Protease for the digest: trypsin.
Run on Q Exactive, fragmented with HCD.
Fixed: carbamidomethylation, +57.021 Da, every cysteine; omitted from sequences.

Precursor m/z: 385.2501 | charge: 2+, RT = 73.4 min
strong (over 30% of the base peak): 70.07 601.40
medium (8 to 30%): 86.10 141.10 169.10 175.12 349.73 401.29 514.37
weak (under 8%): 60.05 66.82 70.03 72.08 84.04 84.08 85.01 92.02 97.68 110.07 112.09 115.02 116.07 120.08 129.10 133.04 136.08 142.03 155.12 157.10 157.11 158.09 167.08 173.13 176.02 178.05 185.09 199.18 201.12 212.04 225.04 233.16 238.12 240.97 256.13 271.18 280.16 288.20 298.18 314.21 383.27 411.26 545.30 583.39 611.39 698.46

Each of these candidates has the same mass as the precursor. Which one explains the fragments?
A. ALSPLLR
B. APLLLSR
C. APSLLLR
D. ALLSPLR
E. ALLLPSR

Chosen: C (APSLLLR).

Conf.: very high
Peak annotations: S immonium (60.05) | P immonium (70.07) | L/I immonium (86.10) | R-NH3 immonium (112.09) | a2 (141.10) | internal PS-CO (157.10) | y1-H2O (157.11) | y1-NH3 (158.09) | internal PS-H2O (167.08) | b2 (169.10) | internal SL-CO (173.13) | y1 (175.12) | internal PS (185.09) | internal SL (201.12) | b3-H2O (238.12) | b3 (256.13) | y2-NH3 (271.18) | internal PSL-H2O (280.16) | y2 (288.20) | internal PSL (298.18) | internal SLL (314.21) | y6(2+) (349.73) | y3 (401.29) | internal PSLL (411.26) | y4 (514.37) | y5-H2O (583.39) | y5 (601.40) | y6 (698.46)